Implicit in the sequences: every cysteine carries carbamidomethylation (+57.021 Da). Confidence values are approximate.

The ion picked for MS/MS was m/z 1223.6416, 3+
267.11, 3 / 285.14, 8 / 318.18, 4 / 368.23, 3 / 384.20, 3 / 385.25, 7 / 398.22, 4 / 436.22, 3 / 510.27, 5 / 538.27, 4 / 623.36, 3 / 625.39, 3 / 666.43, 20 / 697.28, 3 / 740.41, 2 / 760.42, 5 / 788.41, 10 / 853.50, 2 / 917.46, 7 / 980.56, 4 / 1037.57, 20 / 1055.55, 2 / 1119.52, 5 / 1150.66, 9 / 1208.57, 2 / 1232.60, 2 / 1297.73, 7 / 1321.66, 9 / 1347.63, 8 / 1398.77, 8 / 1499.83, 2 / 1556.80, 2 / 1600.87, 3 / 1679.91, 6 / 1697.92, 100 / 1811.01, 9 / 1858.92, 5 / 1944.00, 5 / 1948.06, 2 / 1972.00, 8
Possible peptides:
  LGFYGLHESDLDKVFHLPTTTFIGGQEPALPLR, probability 99%
Calculated monoisotopic mass: 3667.9039 Da
Precursor mass error: -0.2 ppm
Bonds covered: 19 of 32
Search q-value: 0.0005
Source protein: 2-oxoglutarate dehydrogenase complex component E1 (Ogdh, Q60597)
Position in protein: 172-204
Taxon: Mus musculus
Measured neutral mass: 3667.903 Da
Residues whose order the peaks leave open: L1-F3, Y4-G5, L6-H7, S9-D10, K13-F15, G25-E27, P28-L30, P31-R33
Interpreted peaks: 1697.92: y16; 1037.57: y10; 666.43: y6; 788.41: b7; 1150.66: y11; 1811.01: y17; 1972.00: b17; 1398.77: y13; 1347.63: b12; 285.14: int(FH); 917.46: b8; 385.25: y3; 1297.73: y12; 1679.91: y16-H2O; 510.27: a5; 1119.52: b10; 760.42: a7; 1858.92: b16; 1944.00: a17; 398.22: int(FHL); 980.56: y9; 538.27: b5; 318.18: b3; 267.11: int(HE); 1600.87: y15; 368.23: y3-NH3; 384.20: int(VFH); 1556.80: b14-H2O; 1232.60: b11; 1948.06: y18; 1499.83: y14

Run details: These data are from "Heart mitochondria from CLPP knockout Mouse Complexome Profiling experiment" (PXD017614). Derived from Mus musculus. Sample details: material: heart mitochondria; extract: digitonin, BN-PAGE gel slices. Digest: trypsin. Instrument for these spectra: Q Exactive. Processing: isotope clusters collapsed and converted to charge 1; other peaks left as measured.